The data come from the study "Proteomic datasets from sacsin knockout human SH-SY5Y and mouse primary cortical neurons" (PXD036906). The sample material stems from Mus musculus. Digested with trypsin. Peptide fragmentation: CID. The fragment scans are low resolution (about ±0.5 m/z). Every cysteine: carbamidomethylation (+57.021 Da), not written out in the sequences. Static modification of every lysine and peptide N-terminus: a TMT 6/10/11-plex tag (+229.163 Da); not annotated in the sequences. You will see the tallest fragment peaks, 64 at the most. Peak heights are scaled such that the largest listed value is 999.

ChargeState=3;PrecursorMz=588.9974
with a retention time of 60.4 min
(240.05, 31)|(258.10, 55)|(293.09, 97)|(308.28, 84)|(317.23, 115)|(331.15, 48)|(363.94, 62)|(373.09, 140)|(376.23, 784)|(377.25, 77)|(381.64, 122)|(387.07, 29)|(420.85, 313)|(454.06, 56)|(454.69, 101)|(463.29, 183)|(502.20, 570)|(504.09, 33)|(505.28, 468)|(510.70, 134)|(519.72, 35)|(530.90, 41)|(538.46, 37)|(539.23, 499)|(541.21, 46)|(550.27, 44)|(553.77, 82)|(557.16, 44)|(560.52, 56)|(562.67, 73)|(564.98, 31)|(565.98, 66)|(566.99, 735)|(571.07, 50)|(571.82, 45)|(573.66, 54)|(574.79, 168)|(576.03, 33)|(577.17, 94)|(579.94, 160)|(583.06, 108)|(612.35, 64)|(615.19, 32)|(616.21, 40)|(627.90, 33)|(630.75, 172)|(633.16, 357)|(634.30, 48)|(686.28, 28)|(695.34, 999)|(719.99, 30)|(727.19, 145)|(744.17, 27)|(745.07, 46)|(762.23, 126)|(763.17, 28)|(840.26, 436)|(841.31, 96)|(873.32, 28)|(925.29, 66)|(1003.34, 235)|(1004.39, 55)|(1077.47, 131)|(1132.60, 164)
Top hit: TPIADIYEQEK (prob. 99%)
Modifications: only the fixed ones | Chemical formula: C74[13C]8H131N15[15N]2O25 | Calculated mass: 1763.9711 Da | Precursor mass error: -0.4 ppm | Backbone bonds with an ion: 9 of 10 | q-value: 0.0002 | Precursor neutral mass: 1763.970 Da | Residues the ladder does not order: P2-I3
Peak labels:
317.23 → y3++
331.15 → b1
376.23 → y1
377.25 → y1 13C
381.64 → y4++
420.85 → b6++
454.69 → y5-NH3++ or y5-H2O++
463.29 → y5++
502.20 → b7++
505.28 → y2
510.70 → y6-H2O++
519.72 → y6++
541.21 → b3
566.99 → b8++
577.17 → y7++
583.06 → parent-H2O+++
612.35 → b4
615.19 → y3-H2O
616.21 → y3-NH3
630.75 → b9++
633.16 → y3
634.30 → y3 13C
695.34 → b10++
727.19 → b5
744.17 → y4-H2O
762.23 → y4
763.17 → y4 13C
840.26 → b6
841.31 → b6 13C
925.29 → y5
1003.34 → b7
1004.39 → b7 13C
1132.60 → b8